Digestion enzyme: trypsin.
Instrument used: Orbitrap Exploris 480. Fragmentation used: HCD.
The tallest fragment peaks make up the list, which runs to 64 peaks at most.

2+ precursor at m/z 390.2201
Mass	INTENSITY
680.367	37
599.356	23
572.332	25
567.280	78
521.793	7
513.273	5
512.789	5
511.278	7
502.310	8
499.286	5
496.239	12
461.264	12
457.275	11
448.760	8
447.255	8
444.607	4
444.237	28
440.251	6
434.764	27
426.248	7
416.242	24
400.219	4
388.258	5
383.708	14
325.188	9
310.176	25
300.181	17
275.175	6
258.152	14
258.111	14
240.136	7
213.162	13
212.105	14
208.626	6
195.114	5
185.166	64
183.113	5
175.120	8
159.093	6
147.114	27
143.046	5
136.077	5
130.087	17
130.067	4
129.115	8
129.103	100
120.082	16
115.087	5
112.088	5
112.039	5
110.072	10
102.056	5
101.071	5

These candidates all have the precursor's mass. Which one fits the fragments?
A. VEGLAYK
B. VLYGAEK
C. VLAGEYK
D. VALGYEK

Option: C; peptide: VLAGEYK.

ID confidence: 99%
Fragment annotation: y1 at 147.114, y2 at 310.176, y4 at 496.239, y5 at 567.280, y6 at 680.367, b2 at 213.162, y1-H2O at 129.103, y1-NH3 at 130.087, a2 at 185.166, internal-AGE at 258.111, immonium E at 102.056, immonium Y at 136.077
Probably co-isolated: RTWKPNLQK (3+, m/z 390.90): y2 at 275.175, y3 at 388.258, b3 at 444.237, b4 at 572.332, y5 at 599.356